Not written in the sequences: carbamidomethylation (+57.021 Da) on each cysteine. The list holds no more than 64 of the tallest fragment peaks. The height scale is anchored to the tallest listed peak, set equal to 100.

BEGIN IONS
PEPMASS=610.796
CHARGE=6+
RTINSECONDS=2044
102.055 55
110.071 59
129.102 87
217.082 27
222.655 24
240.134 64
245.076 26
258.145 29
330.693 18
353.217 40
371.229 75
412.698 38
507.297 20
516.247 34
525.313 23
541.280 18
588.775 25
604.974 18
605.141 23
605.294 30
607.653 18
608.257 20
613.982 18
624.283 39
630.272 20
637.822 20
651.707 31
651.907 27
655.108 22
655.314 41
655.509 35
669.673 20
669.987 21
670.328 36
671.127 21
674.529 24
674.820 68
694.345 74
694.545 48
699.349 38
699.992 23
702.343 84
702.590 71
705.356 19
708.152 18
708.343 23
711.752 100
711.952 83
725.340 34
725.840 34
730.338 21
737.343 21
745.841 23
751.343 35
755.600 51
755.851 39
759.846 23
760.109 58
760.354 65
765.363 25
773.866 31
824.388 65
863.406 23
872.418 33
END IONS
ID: EKLPGVGGGNNNKEHAHTTTAPTTATNHPADQHEK (good, 90%)
Theoretical neutral mass: 3658.7473 Da
Share of listed intensity explained: 33%
Bonds covered: 8 of 34
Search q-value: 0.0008
Residues whose order the peaks leave open: E1-K2, P4-A21, T24-A25, T26-H28, P29-D31, Q32-K35
Annotation:
ion	m/z
y(4)	541.28
y(7)	824.39
y(7)++	412.70
y(10)++	588.78
y(12)++	674.82
y(13)++	725.34
y(14)++	773.87
y(14)+++	516.25
b(2)	258.15
b(3)	371.23
b(21)+++	705.36
y(1)-H2O	129.10
b(2)-H2O	240.13
b(3)-H2O	353.22
b(5)-H2O	507.30
a(1)	102.06
imm. H	110.07
y(13)++ isotope	725.84

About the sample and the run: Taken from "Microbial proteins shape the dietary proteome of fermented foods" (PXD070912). The sample: material: tempeh; extract: SDS lysate, S-Trap tryptic peptides. Peptides were produced with trypsin as the protease. Fragmentation by HCD; spectra measured on Orbitrap Exploris 480.